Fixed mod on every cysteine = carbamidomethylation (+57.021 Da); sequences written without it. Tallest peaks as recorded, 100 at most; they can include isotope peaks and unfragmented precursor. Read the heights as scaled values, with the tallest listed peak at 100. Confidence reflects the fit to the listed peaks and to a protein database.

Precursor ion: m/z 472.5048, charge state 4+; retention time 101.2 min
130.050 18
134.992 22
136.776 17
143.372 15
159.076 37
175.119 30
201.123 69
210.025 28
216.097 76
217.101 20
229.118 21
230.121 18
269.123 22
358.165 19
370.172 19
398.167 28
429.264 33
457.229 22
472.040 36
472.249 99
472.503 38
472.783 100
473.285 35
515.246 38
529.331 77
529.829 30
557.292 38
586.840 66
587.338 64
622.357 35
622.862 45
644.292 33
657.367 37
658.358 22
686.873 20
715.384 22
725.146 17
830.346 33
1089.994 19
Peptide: KGDDVEADLSGRLVSAVR 0.90
Modified residues: none | Chemical formula: C78H135N25O29 | Monoisotopic mass: 1885.9858 Da | Error: +2.3 ppm | Explained intensity: 50% | Bonds covered: 6 of 17 | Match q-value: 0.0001 | Order not shown by the fragments: K1-V5, L9-S10, G11-V17
What each peak is: 175.119 -> y1, 429.264 -> y8²⁺, 529.331 -> y10²⁺, 586.840 -> y11²⁺, 622.357 -> y12²⁺, 686.873 -> y13²⁺, 515.246 -> b5, 644.292 -> b6, 358.165 -> b7²⁺, 830.346 -> b8, 398.167 -> b4-H2O, 472.503 -> parent⁴⁺, 159.076 -> int(SA), 201.123 -> int(LS), 229.118 -> int(VE), 529.829 -> y10²⁺+i, 587.338 -> y11²⁺+i, 622.862 -> y12²⁺+i

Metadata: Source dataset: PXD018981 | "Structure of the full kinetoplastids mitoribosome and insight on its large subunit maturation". Species listed for the study: Leishmania tarentolae and Trypanosoma cruzi cruzi. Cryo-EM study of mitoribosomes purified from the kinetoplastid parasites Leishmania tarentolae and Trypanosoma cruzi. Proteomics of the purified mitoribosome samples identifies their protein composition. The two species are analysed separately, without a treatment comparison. The protease used was trypsin. Spectra from Q Exactive.